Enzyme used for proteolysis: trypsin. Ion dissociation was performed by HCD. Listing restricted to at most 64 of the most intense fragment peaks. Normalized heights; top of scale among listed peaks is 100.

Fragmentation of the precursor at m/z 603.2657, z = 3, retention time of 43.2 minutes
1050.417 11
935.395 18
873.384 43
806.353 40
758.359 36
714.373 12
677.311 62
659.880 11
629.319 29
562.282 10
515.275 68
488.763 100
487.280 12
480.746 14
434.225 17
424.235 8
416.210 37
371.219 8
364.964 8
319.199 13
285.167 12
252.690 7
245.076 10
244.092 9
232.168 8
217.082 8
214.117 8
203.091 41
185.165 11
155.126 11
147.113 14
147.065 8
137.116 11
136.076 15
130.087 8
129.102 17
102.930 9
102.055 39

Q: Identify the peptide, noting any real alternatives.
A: RQMVNEDEEN[Deamidated]QDTAK, probability 90%; else RQMVNEDEENQ[Deamidated]DTAK, probability 10%

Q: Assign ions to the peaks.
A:
| m/z | ion |
|---|---|
| 102.055 | E immonium |
| 129.102 | y1-H2O |
| 130.087 | y1-NH3 |
| 147.113 | y1 |
| 214.117 | internal-VN |
| 217.082 | internal-DT |
| 244.092 | internal-NE |
| 245.076 | internal-ED |
| 285.167 | b2 |
| 319.199 | y3 |
| 416.210 | b3 |
| 434.225 | y4 |
| 487.280 | a4 |
| 515.275 | b4 |
| 562.282 | y5 |
| 629.319 | b5 |
| 677.311 | y6 |
| 758.359 | b6 |
| 806.353 | y7 |
| 873.384 | b7 |
| 935.395 | y8 |
| 1050.417 | y9 |

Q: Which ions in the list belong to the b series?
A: b2, b3, b4, b5, b6 and b7.

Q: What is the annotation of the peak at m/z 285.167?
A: The ion at m/z 285.167 is b2, corresponding to the first 2 residues (RQ), charge 1+.

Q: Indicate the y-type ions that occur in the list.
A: y1, y3, y4, y5, y6, y7, y8 and y9.